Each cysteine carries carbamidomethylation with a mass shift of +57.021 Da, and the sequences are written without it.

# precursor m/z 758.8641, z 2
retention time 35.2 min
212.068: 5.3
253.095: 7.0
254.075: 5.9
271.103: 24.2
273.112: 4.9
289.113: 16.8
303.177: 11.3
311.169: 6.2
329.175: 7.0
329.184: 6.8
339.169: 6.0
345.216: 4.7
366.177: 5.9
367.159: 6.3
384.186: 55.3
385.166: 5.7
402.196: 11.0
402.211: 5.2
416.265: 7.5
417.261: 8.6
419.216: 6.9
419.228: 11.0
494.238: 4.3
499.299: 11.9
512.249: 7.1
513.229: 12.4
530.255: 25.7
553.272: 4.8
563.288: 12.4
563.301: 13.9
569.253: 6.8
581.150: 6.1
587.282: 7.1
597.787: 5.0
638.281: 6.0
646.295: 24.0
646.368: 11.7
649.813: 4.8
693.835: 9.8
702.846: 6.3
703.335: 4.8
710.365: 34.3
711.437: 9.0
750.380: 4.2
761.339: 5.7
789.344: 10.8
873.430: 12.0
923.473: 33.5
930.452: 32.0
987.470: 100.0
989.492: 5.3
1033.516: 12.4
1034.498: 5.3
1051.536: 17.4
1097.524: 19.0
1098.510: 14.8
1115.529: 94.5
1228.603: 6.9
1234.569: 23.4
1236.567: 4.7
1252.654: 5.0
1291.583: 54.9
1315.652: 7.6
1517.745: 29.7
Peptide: NSSLQGGYFM[Oxidation]IGAR
Estimated probability: 0.99
Error: -0.2 ppm; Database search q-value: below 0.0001; Protein: Putative NADH dehydrogenase/NAD(P)H nitroreductase CCNA_00059 (CCNA_00059, B8GXF0); Protein positions: 123-136; Taxon: Caulobacter vibrioides
Peak annotations: b3-H2O at 271.10; b3 at 289.11; y3 at 303.18; internal-SLQ-H2O at 311.17; internal-SLQ at 329.18; b4-H2O at 384.19; b4-NH3 at 385.17; b4 at 402.20; y4 at 416.27; y9^2+ at 494.24; y5-CH4SO at 499.30; b5-H2O at 512.25; b5-NH3 at 513.23; b5 at 530.26; y5 at 563.30; b6 at 587.28; y6-CH4SO at 646.37; y12-NH3^2+ at 649.81; y6 at 710.37; b8-H2O at 789.34; y7 at 873.43; y9-CH4SO at 923.47; y8 at 930.45; y9 at 987.47; y10-CH4SO at 1051.54; y10-NH3 at 1098.51; y10 at 1115.53; y11 at 1228.60; y12 at 1315.65

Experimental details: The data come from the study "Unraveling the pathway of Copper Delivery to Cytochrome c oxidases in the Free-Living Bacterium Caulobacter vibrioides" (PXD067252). The sample was prepared from Caulobacter vibrioides NA1000. Recorded for this sample: strain: NA1000; material: whole cells. Digested with trypsin. For these measurements the instrument was timsTOF Pro.